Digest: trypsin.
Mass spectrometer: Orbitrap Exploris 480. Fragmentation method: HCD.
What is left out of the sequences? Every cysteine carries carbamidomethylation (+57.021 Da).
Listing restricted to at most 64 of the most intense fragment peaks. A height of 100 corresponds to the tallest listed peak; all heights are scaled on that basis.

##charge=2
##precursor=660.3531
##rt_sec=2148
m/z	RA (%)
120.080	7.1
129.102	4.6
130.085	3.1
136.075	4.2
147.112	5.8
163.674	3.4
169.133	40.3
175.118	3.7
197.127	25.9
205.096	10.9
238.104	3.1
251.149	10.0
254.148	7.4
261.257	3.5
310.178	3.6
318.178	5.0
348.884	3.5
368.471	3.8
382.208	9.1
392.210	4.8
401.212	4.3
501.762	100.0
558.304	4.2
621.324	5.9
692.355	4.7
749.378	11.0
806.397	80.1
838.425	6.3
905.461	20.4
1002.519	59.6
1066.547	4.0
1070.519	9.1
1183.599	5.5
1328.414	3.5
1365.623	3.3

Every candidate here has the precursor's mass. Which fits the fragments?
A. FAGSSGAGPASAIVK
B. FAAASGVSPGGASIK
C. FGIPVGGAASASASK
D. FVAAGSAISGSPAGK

C, peptide FGIPVGGAASASASK.

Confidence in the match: 99%
Annotated peaks: y12^2 501.762; y10 806.397; y12 1002.519; int. PV-CO 169.133; int. PV 197.127; y11 905.461; y9 749.378; b2 205.096; int. PVGGA 382.208; int. PVG 254.148; imm. F 120.080; y7 621.324; y1 147.112; b3 318.178; y4 392.210; y8 692.355; y1-H2O 129.102; y13^2 558.304; y1-NH3 130.085